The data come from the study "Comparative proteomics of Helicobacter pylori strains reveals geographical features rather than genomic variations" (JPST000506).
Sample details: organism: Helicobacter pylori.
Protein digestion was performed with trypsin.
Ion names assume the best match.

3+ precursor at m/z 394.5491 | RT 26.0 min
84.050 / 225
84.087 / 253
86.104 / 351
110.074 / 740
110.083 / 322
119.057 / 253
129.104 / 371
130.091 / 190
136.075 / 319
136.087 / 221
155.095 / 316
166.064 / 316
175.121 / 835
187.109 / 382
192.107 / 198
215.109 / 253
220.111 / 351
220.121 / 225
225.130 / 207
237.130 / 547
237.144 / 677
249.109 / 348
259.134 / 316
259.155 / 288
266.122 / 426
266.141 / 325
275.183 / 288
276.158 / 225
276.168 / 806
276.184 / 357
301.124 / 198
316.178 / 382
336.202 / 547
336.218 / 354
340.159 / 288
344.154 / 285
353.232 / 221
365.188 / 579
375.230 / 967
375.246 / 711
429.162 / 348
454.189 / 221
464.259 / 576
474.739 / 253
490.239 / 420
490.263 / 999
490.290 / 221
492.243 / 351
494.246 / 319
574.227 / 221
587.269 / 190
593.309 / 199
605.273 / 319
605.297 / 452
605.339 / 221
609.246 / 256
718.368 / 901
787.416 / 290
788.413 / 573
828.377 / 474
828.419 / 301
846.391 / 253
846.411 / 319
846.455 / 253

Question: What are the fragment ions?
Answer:
175.121 → y1
276.168 → y2
375.230 → y3
490.263 → y4
605.297 → y5
718.368 → y6
492.243 → y8^2
336.202 → b3
464.259 → b4
587.269 → y5-18
828.419 → y7-18
110.074 → imm H

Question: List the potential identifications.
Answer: VVHQLDDVTR
Confidence: 99%
Lower-ranked matches: none

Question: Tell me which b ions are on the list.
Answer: b3 and b4.